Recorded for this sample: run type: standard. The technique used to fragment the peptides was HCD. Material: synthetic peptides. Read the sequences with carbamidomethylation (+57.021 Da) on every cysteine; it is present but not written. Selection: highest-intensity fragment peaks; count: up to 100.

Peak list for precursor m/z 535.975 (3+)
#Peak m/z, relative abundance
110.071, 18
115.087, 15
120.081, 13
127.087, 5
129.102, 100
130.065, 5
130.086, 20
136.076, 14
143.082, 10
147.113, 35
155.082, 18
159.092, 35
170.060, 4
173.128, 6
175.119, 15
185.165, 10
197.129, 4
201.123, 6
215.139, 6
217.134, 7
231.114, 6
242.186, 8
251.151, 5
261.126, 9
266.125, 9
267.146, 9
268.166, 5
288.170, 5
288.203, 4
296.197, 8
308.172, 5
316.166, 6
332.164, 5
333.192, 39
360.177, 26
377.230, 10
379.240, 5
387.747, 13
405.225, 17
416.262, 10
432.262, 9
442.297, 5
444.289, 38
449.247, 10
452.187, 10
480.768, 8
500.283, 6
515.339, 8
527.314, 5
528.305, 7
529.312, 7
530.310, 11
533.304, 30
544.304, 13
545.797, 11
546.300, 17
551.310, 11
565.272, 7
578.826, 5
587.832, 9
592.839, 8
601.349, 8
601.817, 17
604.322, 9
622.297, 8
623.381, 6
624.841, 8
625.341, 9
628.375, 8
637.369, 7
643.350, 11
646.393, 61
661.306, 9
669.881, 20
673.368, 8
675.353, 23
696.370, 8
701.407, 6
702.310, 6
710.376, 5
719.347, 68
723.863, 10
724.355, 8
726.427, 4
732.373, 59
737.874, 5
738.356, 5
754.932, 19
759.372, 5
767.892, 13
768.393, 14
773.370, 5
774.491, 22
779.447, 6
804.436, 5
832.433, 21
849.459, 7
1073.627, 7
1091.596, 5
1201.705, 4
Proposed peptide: PGLHQADIKLTVWK (prob. 99%)
Modified residues: none | Molecular formula: C75H120N20O19 | Calculated mass: 1604.9039 Da | Explained intensity: 59% | Bonds covered: 13 of 13 | Stretches of unproven order: none
Identified fragments: H immonium at 110.071 | a2 at 127.087 | y1-18 at 129.102 | y1-17 at 130.086 | y1 at 147.113 | b2 at 155.082 | W immonium at 159.092 | int. TV-28 at 173.128 | int. LT-18 at 197.129 | int. TV at 201.123 | int. LT at 215.139 | int. IK at 242.186 | int. LH at 251.151 | int. HQ at 266.125 | b5^2+ at 267.146 | b3 at 268.166 | int. GLH at 308.172 | y2-17 at 316.166 | y2 at 333.192 | b7^2+ at 360.177 | a4 at 377.230 | y6^2+ at 387.747 | b4 at 405.225 | y3 at 432.262 | y7^2+ at 444.289 | int. HQAD at 452.187 | b9^2+ at 480.768 | b10-18^2+ at 528.305 | y4 at 533.304 | b11-18^2+ at 578.826 | b11^2+ at 587.832 | y10-17^2+ at 592.839 | y10^2+ at 601.349 | b6 at 604.322 | b12^2+ at 637.369 | y5 at 646.393 | y11^2+ at 669.881 | b7 at 719.347 | y12^2+ at 726.427 | y13^2+ at 754.932 | y6 at 774.491 | a8 at 804.436 | b8 at 832.433 | y10 at 1201.705